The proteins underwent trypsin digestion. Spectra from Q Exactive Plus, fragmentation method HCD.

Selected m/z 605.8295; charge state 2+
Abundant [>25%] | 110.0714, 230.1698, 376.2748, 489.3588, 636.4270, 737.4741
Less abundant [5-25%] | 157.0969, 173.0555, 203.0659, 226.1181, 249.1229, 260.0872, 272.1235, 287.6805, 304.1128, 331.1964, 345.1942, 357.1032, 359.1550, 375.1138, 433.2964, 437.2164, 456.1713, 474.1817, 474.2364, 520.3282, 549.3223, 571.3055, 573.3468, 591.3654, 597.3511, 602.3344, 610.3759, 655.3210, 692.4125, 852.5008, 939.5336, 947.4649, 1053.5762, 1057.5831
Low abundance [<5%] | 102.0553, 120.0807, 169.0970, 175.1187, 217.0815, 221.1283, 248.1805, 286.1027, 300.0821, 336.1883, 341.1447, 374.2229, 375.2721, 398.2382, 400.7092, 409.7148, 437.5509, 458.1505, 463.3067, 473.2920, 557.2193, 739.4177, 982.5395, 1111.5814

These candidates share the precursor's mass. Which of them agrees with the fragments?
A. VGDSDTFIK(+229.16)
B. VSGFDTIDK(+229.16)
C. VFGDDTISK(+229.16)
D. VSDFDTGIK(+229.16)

A. Matched b and y ion counts: 11 for A, 2 for B, 3 for C and 3 for D.

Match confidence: 99%
Fragment assignments: y1 = 376.27, y2 = 489.36, y3 = 636.43, y4 = 737.47, y5 = 852.50, y6 = 939.53, y8 = 1111.58, b2 = 157.10, b3 = 272.12, b4 = 359.16, b5 = 474.18, b4-H2O = 341.14, b5-H2O = 456.17, b6-H2O = 557.22, int GD = 173.06, int DS = 203.07, int DT = 217.08, int TF-CO = 221.13, int TF = 249.12, int GDS = 260.09, int SDT-H2O = 286.10, int SDT = 304.11, int GDSD = 375.11, imm(F) = 120.08, cleaved tag = 230.17